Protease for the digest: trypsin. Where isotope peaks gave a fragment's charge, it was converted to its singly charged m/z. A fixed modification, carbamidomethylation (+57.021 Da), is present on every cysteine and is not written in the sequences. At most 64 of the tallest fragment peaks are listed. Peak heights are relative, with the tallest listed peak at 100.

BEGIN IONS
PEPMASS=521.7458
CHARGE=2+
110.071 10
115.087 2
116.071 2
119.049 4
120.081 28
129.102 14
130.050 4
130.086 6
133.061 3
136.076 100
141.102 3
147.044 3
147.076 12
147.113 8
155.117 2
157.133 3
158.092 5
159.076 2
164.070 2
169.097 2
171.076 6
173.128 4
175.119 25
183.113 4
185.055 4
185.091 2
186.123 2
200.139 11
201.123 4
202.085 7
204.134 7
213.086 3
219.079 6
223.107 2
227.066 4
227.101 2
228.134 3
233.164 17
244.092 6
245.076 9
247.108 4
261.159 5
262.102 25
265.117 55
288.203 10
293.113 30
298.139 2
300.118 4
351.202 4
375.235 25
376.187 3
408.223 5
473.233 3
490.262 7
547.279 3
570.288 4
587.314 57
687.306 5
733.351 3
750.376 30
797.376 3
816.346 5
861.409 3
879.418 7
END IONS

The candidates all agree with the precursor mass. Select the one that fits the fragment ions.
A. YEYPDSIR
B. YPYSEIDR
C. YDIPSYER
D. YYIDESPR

A (YEYPDSIR). Number of matched b and y ions: 8 for A, 2 for B, 2 for C and 2 for D.

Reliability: 99%
Marked peaks:
immonium Y 136.076
y1-NH3+ 158.092
internal SI-CO 173.128
y1+ 175.119
internal SI-H2O 183.113
internal PD-CO 185.091
internal SI 201.123
internal PD 213.086
a2+ 265.117
y2+ 288.203
b2+ 293.113
internal PDS 300.118
y3+ 375.235
y4-NH3+ 473.233
y4+ 490.262
y5-NH3+ 570.288
y5+ 587.314
y6-NH3+ 733.351
y6+ 750.376
y7-H2O+ 861.409
y7+ 879.418